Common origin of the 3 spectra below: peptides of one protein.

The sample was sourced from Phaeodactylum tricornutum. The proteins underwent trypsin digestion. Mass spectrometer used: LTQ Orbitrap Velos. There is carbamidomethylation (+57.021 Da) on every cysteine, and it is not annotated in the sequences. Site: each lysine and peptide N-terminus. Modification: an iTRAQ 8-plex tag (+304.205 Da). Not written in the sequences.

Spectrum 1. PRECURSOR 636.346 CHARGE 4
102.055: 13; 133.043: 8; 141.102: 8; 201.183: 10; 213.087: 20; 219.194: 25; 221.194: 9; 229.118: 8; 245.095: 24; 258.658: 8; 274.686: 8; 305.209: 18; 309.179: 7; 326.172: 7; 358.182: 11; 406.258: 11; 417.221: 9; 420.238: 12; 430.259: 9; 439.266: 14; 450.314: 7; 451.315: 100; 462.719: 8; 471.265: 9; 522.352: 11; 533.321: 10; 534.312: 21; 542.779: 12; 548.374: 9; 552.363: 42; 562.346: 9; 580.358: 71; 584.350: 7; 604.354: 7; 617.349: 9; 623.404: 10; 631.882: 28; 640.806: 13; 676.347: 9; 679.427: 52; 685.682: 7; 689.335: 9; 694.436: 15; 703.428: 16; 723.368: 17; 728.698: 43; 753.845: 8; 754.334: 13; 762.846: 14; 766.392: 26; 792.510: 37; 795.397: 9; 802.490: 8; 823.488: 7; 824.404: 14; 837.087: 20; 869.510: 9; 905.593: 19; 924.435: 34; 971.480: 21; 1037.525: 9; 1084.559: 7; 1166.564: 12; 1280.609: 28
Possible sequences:
#1 TQTCELENPM(+15.99)ILLVEK (99%)
Peak labels: imm E at 102.055, imm C(cam) at 133.043, VE internal at 229.118, PM(+15.99) internal at 245.095, tag ion at 305.209, b1 at 406.258, y1 at 451.315, PM(+15.99)IL internal at 471.265, b2 at 534.312, y2-H2O at 562.346, y2 at 580.358, b3-H2O at 617.349, y8++ at 631.882, y3 at 679.427, y4 at 792.510, b4 at 795.397, y5 at 905.593, b5 at 924.435, b6 at 1037.525, b7 at 1166.564, b8 at 1280.609

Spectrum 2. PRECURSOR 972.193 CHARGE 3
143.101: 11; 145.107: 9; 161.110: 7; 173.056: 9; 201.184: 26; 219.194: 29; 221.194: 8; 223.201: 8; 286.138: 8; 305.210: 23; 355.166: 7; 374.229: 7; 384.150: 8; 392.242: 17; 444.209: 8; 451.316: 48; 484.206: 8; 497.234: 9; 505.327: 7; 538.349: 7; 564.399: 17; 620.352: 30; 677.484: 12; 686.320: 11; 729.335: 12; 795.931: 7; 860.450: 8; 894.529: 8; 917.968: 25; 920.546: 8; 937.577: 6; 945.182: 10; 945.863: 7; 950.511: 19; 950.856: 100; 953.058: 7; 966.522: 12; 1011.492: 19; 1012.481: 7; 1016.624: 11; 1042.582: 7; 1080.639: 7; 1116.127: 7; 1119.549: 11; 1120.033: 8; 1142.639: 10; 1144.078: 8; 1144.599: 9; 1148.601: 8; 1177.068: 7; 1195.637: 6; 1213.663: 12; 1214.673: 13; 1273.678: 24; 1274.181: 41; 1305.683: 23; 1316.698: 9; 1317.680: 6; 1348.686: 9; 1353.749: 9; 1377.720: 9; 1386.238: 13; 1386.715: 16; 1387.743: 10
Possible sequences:
#1 SIDFEDKFEDM(+15.99)GAQLIK (99%)
Peak labels: tag ion at 305.210, b1 at 392.242, y1 at 451.316, b2 at 505.327, y2 at 564.399, b3 at 620.352, y3 at 677.484, b8++ at 795.931, b9++ at 860.450, b10++ at 917.968, precursor-CH4SO+++ at 950.856, precursor-NH3+++ at 966.522, b6 at 1011.492, y7 at 1080.639, b14++ at 1119.549

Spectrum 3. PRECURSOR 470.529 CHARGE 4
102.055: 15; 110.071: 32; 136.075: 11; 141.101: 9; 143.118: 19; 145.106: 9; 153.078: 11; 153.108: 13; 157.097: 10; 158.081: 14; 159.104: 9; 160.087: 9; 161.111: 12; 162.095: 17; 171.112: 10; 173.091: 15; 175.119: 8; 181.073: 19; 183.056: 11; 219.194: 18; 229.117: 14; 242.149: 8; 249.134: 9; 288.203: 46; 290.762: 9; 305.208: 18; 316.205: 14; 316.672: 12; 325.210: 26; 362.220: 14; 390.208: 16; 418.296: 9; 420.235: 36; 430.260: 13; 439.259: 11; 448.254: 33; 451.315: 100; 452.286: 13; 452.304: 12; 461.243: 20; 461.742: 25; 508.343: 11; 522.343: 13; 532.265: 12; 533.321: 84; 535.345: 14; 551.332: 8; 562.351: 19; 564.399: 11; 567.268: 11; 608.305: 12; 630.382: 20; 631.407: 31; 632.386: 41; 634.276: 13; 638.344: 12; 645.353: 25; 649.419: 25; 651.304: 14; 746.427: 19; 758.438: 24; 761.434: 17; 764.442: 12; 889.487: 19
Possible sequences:
#1 DLVEAGIIDPTK (99%)
Peak labels: imm E at 102.055, AGI internal at 242.149, tag ion at 305.208, y3-H2O++ at 316.205, y3++ at 325.210, b1 at 420.235, y5-H2O++ at 430.260, y5++ at 439.259, y1 at 451.315, b2 at 533.321, y8-NH3++ at 551.332, y3-H2O at 631.407, b3 at 632.386, y3 at 649.419, y4-H2O at 746.427, b4 at 761.434, y4 at 764.442, b6 at 889.487

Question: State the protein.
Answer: Mitochondria-targeted chaperonin (CPN60_1, B7FQ72).

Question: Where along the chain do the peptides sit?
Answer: SIDFEDKFEDMGAQLIK (83-99), TQTCELENPMILLVEK (234-249), DLVEAGIIDPTK (516-527).

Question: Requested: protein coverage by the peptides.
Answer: 45 of 579 residues; coverage 8%.